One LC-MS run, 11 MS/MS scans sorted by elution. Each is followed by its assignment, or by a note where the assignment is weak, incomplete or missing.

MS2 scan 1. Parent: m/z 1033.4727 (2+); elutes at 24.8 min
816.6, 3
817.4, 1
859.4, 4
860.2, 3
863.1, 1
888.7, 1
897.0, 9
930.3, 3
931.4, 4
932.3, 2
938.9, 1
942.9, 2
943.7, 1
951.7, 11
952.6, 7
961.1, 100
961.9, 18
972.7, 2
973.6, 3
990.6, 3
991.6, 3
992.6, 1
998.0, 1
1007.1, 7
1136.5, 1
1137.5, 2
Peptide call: unassigned

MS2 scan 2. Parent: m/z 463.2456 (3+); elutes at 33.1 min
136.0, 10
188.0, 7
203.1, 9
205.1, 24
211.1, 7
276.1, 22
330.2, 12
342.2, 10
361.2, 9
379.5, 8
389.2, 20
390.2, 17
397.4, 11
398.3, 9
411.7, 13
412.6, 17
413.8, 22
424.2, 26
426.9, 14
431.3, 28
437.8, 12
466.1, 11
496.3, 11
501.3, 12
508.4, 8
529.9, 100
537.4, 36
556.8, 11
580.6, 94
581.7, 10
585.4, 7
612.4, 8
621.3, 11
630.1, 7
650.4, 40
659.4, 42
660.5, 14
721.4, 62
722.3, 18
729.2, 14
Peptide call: [Formyl]-AETGDKVYVHLK 90%
Calculated monoisotopic mass: 1386.7143 Da
What each peak is:
136.0, 10 = imm. Y
188.0, 7 = n/a
203.1, 9 = n/a
205.1, 24 = n/a
211.1, 7 = b(2)-H2O+
276.1, 22 = n/a
330.2, 12 = b(3)+
342.2, 10 = n/a
361.2, 9 = n/a
379.5, 8 = n/a
389.2, 20 = n/a
390.2, 17 = n/a
397.4, 11 = y(3)+
398.3, 9 = n/a
411.7, 13 = n/a
412.6, 17 = n/a
413.8, 22 = n/a
424.2, 26 = n/a
426.9, 14 = n/a
431.3, 28 = n/a
437.8, 12 = b(8)-H2O++
466.1, 11 = n/a
496.3, 11 = y(4)+
501.3, 12 = y(8)++
508.4, 8 = n/a
529.9, 100 = y(9)++
537.4, 36 = n/a
556.8, 11 = n/a
580.6, 94 = y(10)++
581.7, 10 = n/a
585.4, 7 = n/a
612.4, 8 = n/a
621.3, 11 = b(11)++
630.1, 7 = b(6)+
650.4, 40 = n/a
659.4, 42 = y(5)+
660.5, 14 = y(5)+ isotope
721.4, 62 = n/a
722.3, 18 = n/a
729.2, 14 = b(7)+

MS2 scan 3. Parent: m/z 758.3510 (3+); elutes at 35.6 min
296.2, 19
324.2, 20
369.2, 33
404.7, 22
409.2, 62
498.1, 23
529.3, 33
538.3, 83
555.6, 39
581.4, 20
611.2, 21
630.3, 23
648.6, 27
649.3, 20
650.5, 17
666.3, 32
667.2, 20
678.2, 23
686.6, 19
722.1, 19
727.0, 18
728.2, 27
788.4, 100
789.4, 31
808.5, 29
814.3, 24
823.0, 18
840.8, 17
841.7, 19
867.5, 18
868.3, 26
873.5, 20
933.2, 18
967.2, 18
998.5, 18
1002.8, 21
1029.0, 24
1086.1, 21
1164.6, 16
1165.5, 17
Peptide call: RATTVTGTPC[Trioxidation]QDWAAQEPHR 85%
Calculated monoisotopic mass: 2272.0291 Da
What each peak is:
296.2, 19 = n/a
324.2, 20 = n/a
369.2, 33 = y(6)++
404.7, 22 = y(7)++
409.2, 62 = y(3)+
498.1, 23 = n/a
529.3, 33 = b(5)+
538.3, 83 = y(4)+
555.6, 39 = n/a
581.4, 20 = n/a
611.2, 21 = n/a
630.3, 23 = b(6)+
648.6, 27 = n/a
649.3, 20 = y(5)-NH3+ or y(17)+++
650.5, 17 = n/a
666.3, 32 = y(5)+
667.2, 20 = n/a
678.2, 23 = n/a
686.6, 19 = n/a
722.1, 19 = n/a
727.0, 18 = n/a
728.2, 27 = n/a
788.4, 100 = b(8)+
789.4, 31 = b(8)+ isotope
808.5, 29 = y(7)+
814.3, 24 = n/a
823.0, 18 = n/a
840.8, 17 = n/a
841.7, 19 = n/a
867.5, 18 = b(9)-H2O+
868.3, 26 = b(16)++
873.5, 20 = n/a
933.2, 18 = b(17)++
967.2, 18 = n/a
998.5, 18 = n/a
1002.8, 21 = n/a
1029.0, 24 = n/a
1086.1, 21 = n/a
1164.6, 16 = b(11)+
1165.5, 17 = n/a

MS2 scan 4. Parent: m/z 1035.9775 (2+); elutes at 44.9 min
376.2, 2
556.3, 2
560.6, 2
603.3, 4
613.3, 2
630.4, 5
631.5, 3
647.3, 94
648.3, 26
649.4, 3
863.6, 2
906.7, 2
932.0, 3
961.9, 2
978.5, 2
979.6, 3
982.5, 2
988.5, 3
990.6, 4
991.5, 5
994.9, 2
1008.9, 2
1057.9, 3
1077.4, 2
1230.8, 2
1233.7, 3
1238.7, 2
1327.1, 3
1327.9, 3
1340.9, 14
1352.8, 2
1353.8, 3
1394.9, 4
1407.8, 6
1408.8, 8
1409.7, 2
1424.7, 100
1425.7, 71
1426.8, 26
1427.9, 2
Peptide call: RFLC[Carbamidomethyl]TGGVSPYADPNTC[Carbamidomethyl]R 60%
What each peak is:
376.2, 2 = n/a
556.3, 2 = n/a
560.6, 2 = n/a
603.3, 4 = n/a
613.3, 2 = n/a
630.4, 5 = y(5)-NH3+
631.5, 3 = y(5)-NH3+ isotope
647.3, 94 = y(5)+
648.3, 26 = y(5)+ isotope
649.4, 3 = n/a
863.6, 2 = a(8)+
906.7, 2 = n/a
932.0, 3 = n/a
961.9, 2 = n/a
978.5, 2 = n/a
979.6, 3 = n/a
982.5, 2 = n/a
988.5, 3 = n/a
990.6, 4 = n/a
991.5, 5 = n/a
994.9, 2 = n/a
1008.9, 2 = n/a
1057.9, 3 = n/a
1077.4, 2 = n/a
1230.8, 2 = n/a
1233.7, 3 = n/a
1238.7, 2 = b(11)+
1327.1, 3 = n/a
1327.9, 3 = n/a
1340.9, 14 = n/a
1352.8, 2 = n/a
1353.8, 3 = n/a
1394.9, 4 = n/a
1407.8, 6 = n/a
1408.8, 8 = n/a
1409.7, 2 = n/a
1424.7, 100 = b(13)+
1425.7, 71 = b(13)+ isotope
1426.8, 26 = n/a
1427.9, 2 = n/a

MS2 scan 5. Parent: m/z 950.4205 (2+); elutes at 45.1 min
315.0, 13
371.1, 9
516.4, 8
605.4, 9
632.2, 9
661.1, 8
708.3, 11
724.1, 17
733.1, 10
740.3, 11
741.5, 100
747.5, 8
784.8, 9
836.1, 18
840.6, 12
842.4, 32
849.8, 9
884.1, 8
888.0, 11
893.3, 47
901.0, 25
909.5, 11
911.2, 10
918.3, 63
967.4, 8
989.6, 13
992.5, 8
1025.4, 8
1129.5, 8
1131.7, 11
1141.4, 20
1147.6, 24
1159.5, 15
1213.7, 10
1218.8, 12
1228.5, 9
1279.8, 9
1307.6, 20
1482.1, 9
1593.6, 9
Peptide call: VGN[Deamidated]FSSC[Carbamidomethyl]SAM[Oxidation]TPQNLNR 95%
Calculated monoisotopic mass: 1898.8251 Da
What each peak is:
315.0, 13 = n/a
371.1, 9 = n/a
516.4, 8 = y(4)+
605.4, 9 = n/a
632.2, 9 = n/a
661.1, 8 = n/a
708.3, 11 = n/a
724.1, 17 = n/a
733.1, 10 = n/a
740.3, 11 = n/a
741.5, 100 = y(6)+ or y(13)++
747.5, 8 = n/a
784.8, 9 = n/a
836.1, 18 = n/a
840.6, 12 = n/a
842.4, 32 = y(7)+
849.8, 9 = n/a
884.1, 8 = n/a
888.0, 11 = n/a
893.3, 47 = b(9)-H2O+
901.0, 25 = y(16)++
909.5, 11 = n/a
911.2, 10 = n/a
918.3, 63 = n/a
967.4, 8 = n/a
989.6, 13 = y(8)+
992.5, 8 = n/a
1025.4, 8 = n/a
1129.5, 8 = y(10)-H2O+
1131.7, 11 = n/a
1141.4, 20 = b(11)-H2O+
1147.6, 24 = y(10)+
1159.5, 15 = b(11)+
1213.7, 10 = n/a
1218.8, 12 = n/a
1228.5, 9 = a(12)+
1279.8, 9 = n/a
1307.6, 20 = y(11)+
1482.1, 9 = n/a
1593.6, 9 = n/a

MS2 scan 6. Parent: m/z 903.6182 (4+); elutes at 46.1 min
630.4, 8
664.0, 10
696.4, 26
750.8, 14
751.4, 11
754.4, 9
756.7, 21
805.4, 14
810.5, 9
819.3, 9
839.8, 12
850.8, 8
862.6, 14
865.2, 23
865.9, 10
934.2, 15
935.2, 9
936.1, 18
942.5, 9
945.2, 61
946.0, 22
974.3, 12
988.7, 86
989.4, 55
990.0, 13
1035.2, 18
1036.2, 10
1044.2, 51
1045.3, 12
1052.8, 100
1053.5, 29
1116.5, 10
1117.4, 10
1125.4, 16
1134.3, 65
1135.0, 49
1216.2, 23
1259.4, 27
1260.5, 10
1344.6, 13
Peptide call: KC[Carbamidomethyl]QC[Carbamidomethyl]DELC[Carbamidomethyl]SYYQSC[Carbamidomethyl]C[Carbamidomethyl]TDYTAEC[Carbamidomethyl]KPQVTR as its M+1 isotope 80%
What each peak is:
630.4, 8 = y(15)+++
664.0, 10 = n/a
696.4, 26 = n/a
750.8, 14 = n/a
751.4, 11 = n/a
754.4, 9 = b(11)++
756.7, 21 = n/a
805.4, 14 = n/a
810.5, 9 = n/a
819.3, 9 = n/a
839.8, 12 = y(20)+++
850.8, 8 = n/a
862.6, 14 = n/a
865.2, 23 = y(14)++
865.9, 10 = n/a
934.2, 15 = b(7)+
935.2, 9 = b(7)+ isotope
936.1, 18 = n/a
942.5, 9 = n/a
945.2, 61 = y(15)++
946.0, 22 = n/a
974.3, 12 = n/a
988.7, 86 = y(16)++
989.4, 55 = n/a
990.0, 13 = n/a
1035.2, 18 = n/a
1036.2, 10 = n/a
1044.2, 51 = n/a
1045.3, 12 = n/a
1052.8, 100 = y(17)++
1053.5, 29 = n/a
1116.5, 10 = n/a
1117.4, 10 = n/a
1125.4, 16 = n/a
1134.3, 65 = y(18)++
1135.0, 49 = n/a
1216.2, 23 = n/a
1259.4, 27 = y(20)++
1260.5, 10 = n/a
1344.6, 13 = b(10)+

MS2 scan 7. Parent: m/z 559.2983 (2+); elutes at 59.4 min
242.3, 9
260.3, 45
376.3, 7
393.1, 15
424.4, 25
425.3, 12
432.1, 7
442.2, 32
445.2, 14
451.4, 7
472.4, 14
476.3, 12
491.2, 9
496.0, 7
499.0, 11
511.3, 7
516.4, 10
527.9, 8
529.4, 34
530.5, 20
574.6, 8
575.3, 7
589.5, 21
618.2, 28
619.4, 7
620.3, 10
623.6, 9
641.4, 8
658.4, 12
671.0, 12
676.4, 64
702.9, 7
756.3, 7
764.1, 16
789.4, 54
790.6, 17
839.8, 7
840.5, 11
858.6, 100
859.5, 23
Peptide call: [Formyl]-GDKLFGPDLK 90%
Calculated monoisotopic mass: 1116.5815 Da
What each peak is:
242.3, 9 = y(2)-H2O+
260.3, 45 = y(2)+
376.3, 7 = n/a
393.1, 15 = n/a
424.4, 25 = b(4)-H2O+
425.3, 12 = n/a
432.1, 7 = n/a
442.2, 32 = b(4)+
445.2, 14 = n/a
451.4, 7 = n/a
472.4, 14 = y(4)+
476.3, 12 = n/a
491.2, 9 = n/a
496.0, 7 = n/a
499.0, 11 = n/a
511.3, 7 = y(5)-H2O+
516.4, 10 = n/a
527.9, 8 = n/a
529.4, 34 = y(5)+
530.5, 20 = n/a
574.6, 8 = n/a
575.3, 7 = n/a
589.5, 21 = b(5)+
618.2, 28 = n/a
619.4, 7 = n/a
620.3, 10 = n/a
623.6, 9 = n/a
641.4, 8 = n/a
658.4, 12 = y(6)-H2O+
671.0, 12 = n/a
676.4, 64 = y(6)+
702.9, 7 = n/a
756.3, 7 = n/a
764.1, 16 = n/a
789.4, 54 = y(7)+
790.6, 17 = y(7)+ isotope
839.8, 7 = n/a
840.5, 11 = b(8)-H2O+
858.6, 100 = b(8)+
859.5, 23 = b(8)+ isotope

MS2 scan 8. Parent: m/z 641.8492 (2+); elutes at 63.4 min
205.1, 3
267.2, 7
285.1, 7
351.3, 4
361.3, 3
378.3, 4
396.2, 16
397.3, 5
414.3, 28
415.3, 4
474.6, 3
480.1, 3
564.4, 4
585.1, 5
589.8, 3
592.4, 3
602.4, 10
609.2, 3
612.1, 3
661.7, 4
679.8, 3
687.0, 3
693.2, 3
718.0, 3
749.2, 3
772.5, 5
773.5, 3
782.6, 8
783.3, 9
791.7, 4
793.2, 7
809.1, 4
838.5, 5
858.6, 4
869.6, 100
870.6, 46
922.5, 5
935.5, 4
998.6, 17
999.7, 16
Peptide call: [Formyl]-AGKEPGLQIWR 85%
Calculated monoisotopic mass: 1281.6830 Da
What each peak is:
205.1, 3 = n/a
267.2, 7 = b(3)-H2O+
285.1, 7 = b(3)+
351.3, 4 = n/a
361.3, 3 = y(2)+
378.3, 4 = n/a
396.2, 16 = b(4)-H2O+
397.3, 5 = n/a
414.3, 28 = b(4)+
415.3, 4 = b(4)+ isotope
474.6, 3 = n/a
480.1, 3 = n/a
564.4, 4 = n/a
585.1, 5 = n/a
589.8, 3 = n/a
592.4, 3 = y(10)++
602.4, 10 = y(4)+
609.2, 3 = n/a
612.1, 3 = n/a
661.7, 4 = n/a
679.8, 3 = n/a
687.0, 3 = n/a
693.2, 3 = n/a
718.0, 3 = n/a
749.2, 3 = n/a
772.5, 5 = y(6)+
773.5, 3 = y(6)+ isotope
782.6, 8 = n/a
783.3, 9 = n/a
791.7, 4 = n/a
793.2, 7 = n/a
809.1, 4 = n/a
838.5, 5 = n/a
858.6, 4 = n/a
869.6, 100 = y(7)+
870.6, 46 = y(7)+ isotope
922.5, 5 = b(9)+
935.5, 4 = n/a
998.6, 17 = y(8)+
999.7, 16 = n/a

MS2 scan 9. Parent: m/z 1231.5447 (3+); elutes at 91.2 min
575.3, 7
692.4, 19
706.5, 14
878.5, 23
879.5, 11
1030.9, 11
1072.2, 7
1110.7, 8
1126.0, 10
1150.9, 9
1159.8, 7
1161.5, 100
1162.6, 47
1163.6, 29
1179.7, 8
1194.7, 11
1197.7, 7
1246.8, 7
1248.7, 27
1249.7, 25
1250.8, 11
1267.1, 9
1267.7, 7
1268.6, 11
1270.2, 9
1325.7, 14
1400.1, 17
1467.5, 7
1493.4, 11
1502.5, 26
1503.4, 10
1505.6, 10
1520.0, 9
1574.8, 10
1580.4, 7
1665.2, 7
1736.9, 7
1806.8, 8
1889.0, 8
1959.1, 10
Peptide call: unknown

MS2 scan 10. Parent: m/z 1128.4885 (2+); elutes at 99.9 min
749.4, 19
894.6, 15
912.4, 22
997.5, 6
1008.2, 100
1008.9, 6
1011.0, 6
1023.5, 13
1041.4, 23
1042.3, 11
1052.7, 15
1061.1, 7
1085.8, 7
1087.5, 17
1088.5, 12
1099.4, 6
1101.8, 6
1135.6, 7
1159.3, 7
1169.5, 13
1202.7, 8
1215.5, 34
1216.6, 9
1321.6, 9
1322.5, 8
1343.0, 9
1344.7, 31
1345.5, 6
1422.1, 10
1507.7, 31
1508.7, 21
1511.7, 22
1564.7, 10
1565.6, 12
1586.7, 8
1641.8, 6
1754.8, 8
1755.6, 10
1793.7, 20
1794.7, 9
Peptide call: AAC[Carbamidomethyl]AQLN[Ammonia-loss]DFLQEYGTQGC[Carbamidomethyl]QV 30% / AAC[Carbamidomethyl]AQ[Ammonia-loss]LNDFLQEYGTQGC[Carbamidomethyl]QV 5%
What each peak is for the first candidate:
749.4, 19 = y(7)+
894.6, 15 = n/a
912.4, 22 = y(8)+
997.5, 6 = n/a
1008.2, 100 = n/a
1008.9, 6 = n/a
1011.0, 6 = n/a
1023.5, 13 = y(9)-H2O+
1041.4, 23 = y(9)+
1042.3, 11 = y(9)+ isotope
1052.7, 15 = n/a
1061.1, 7 = n/a
1085.8, 7 = n/a
1087.5, 17 = b(10)+
1088.5, 12 = b(10)+ isotope
1099.4, 6 = n/a
1101.8, 6 = n/a
1135.6, 7 = n/a
1159.3, 7 = n/a
1169.5, 13 = y(10)+
1202.7, 8 = n/a
1215.5, 34 = b(11)+
1216.6, 9 = b(11)+ isotope
1321.6, 9 = n/a
1322.5, 8 = n/a
1343.0, 9 = n/a
1344.7, 31 = b(12)+
1345.5, 6 = b(12)+ isotope
1422.1, 10 = n/a
1507.7, 31 = b(13)+
1508.7, 21 = b(13)+ isotope
1511.7, 22 = n/a
1564.7, 10 = b(14)+
1565.6, 12 = b(14)+ isotope
1586.7, 8 = n/a
1641.8, 6 = y(14)+
1754.8, 8 = y(15)+
1755.6, 10 = y(15)+ isotope
1793.7, 20 = b(16)+
1794.7, 9 = b(16)+ isotope

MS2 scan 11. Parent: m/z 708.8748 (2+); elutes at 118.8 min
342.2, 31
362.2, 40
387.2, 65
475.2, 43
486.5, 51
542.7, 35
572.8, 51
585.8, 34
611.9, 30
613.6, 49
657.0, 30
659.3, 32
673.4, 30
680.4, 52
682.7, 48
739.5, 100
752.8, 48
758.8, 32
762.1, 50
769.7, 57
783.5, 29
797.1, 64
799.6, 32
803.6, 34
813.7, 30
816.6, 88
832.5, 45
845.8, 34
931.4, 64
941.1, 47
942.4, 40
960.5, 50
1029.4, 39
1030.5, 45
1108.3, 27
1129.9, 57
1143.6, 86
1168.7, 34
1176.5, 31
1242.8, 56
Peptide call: [Formyl]-DTMVEDLVVLVR 90%
Calculated monoisotopic mass: 1415.7330 Da
What each peak is:
342.2, 31 = n/a
362.2, 40 = n/a
387.2, 65 = y(3)+
475.2, 43 = b(4)+
486.5, 51 = y(4)+
542.7, 35 = n/a
572.8, 51 = n/a
585.8, 34 = n/a
611.9, 30 = n/a
613.6, 49 = n/a
657.0, 30 = n/a
659.3, 32 = n/a
673.4, 30 = n/a
680.4, 52 = n/a
682.7, 48 = n/a
739.5, 100 = n/a
752.8, 48 = n/a
758.8, 32 = n/a
762.1, 50 = n/a
769.7, 57 = n/a
783.5, 29 = n/a
797.1, 64 = n/a
799.6, 32 = n/a
803.6, 34 = n/a
813.7, 30 = y(7)+
816.6, 88 = n/a
832.5, 45 = b(7)+
845.8, 34 = n/a
931.4, 64 = b(8)+
941.1, 47 = n/a
942.4, 40 = y(8)+
960.5, 50 = n/a
1029.4, 39 = n/a
1030.5, 45 = b(9)+
1108.3, 27 = n/a
1129.9, 57 = n/a
1143.6, 86 = b(10)+
1168.7, 34 = n/a
1176.5, 31 = n/a
1242.8, 56 = b(11)+

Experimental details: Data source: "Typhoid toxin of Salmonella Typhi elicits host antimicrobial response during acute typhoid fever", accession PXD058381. The sample under study is from Homo sapiens. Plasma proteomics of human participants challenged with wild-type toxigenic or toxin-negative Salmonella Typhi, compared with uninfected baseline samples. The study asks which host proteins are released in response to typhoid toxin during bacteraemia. Sample conditions: material: blood plasma, immunodepleted of 14 abundant proteins. Cleaved with trypsin. Instrument: LTQ Orbitrap Elite (fragmentation by CID). MS2 resolution: low (0.5 m/z tolerance).